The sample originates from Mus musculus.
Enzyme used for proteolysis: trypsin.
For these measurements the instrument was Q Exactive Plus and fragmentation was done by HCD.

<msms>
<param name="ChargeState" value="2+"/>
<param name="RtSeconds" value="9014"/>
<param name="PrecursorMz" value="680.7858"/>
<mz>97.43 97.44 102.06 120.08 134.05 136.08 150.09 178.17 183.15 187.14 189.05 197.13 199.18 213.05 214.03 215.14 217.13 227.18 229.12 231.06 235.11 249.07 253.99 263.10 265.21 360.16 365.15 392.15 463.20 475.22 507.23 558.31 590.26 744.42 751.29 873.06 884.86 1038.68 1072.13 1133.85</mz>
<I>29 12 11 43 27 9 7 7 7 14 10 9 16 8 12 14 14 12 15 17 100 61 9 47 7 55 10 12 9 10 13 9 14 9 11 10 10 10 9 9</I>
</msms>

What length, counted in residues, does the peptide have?
Residues: 11.

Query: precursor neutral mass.
1359.557 Da, the result of (m/z minus 1.00728) times 2.

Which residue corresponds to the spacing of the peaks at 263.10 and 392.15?
The match is glutamate (E): gap 129.05, residue mass 129.04.

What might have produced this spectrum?
1. DFEPFDFTLDD: secure, 99%

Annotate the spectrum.
Imm-E at 102.06; Imm-F at 120.08; y1+ at 134.05; int. TL-CO at 187.14; int. TL-H2O at 197.13; int. TL at 215.14; int. LD at 229.12; y2-H2O+ at 231.06; a2+ at 235.11; y2+ at 249.07; b2+ at 263.10; int. PFD at 360.16; b3+ at 392.15; y4+ at 463.20; int. PFDF at 507.23; b6+ at 751.29

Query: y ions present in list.
y1, y2 and y4.

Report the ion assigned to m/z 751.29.
mz=751.29; ion=b6+; description=the first 6 residues (DFEPFD), charge 1+

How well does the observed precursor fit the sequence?
The calculated m/z equals 680.7826; accordingly, the error equals +4.7 ppm.